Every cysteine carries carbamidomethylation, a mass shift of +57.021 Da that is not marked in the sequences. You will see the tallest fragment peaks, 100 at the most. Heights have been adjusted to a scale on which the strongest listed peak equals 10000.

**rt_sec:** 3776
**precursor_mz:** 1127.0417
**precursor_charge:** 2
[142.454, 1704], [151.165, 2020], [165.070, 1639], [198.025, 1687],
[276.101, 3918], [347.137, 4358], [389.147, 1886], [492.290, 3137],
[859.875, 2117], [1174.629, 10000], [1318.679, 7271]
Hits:
#1 M(ox)QAQAM(ox)LEGSPQLNMVGLFR, 0.90
Calculated mass: 2252.0752 Da | Precursor mass error: -2.8 ppm | Explained intensity: 72% | Bond coverage: 5 of 19 | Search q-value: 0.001 | Protein's organism: Homo sapiens | Neutral mass: 2252.069 Da
Fragment matches: 276.10 [b2], 347.14 [b3], 492.29 [y4], 1174.63 [y10], 1318.68 [y12]

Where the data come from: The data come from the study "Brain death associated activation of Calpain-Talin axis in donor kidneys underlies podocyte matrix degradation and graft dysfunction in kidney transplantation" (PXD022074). Material from Homo sapiens was analysed. The sample: run type: fraction series; material: kidney cortex biopsy, pooled; fraction: gel slice 14. Digest: trypsin. Mass spectrometer used: Q Exactive HF.